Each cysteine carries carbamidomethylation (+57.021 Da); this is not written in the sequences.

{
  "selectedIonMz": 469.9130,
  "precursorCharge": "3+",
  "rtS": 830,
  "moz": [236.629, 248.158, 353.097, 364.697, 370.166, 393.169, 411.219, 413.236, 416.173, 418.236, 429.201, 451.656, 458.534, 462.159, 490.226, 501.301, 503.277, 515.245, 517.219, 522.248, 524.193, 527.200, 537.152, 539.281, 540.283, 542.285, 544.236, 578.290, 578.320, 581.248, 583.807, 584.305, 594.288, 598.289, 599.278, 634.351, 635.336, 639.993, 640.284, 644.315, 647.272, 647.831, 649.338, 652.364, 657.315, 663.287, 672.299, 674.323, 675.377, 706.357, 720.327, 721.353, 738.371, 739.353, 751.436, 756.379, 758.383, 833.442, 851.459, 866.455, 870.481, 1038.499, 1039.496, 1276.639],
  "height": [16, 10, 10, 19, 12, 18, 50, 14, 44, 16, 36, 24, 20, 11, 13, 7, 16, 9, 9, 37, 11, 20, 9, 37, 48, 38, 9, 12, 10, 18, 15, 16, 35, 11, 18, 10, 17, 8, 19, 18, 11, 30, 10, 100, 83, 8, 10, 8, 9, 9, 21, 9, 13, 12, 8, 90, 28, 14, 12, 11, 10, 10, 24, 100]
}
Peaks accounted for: y2 248.158, y3 411.219, y4 539.281, y5 652.364, y6 751.436, y7 866.455, y9 1038.499, y10²⁺ 583.807, y11²⁺ 647.831, b5 542.285, b6 657.315, b7 756.379, y4-NH3 522.248, y5-H2O 634.351, y5-NH3 635.336, y11-H2O 1276.639, b6-NH3 640.284, b7-H2O 738.371, b7-NH3 739.353, b8-H2O 851.459, internal KGDD 416.173, y10²⁺ isotope 584.305
Candidate sequences:
* IQKGDDVIQYTK (secure)
Modifications: none
Formula: C62H102N16O21
Error: -16.6 ppm
Backbone bonds with an ion: 9 of 11
Precursor neutral mass: 1406.717 Da
Order not shown by the fragments: G4-D5, T11-K12

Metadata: Protein cleavage by trypsin.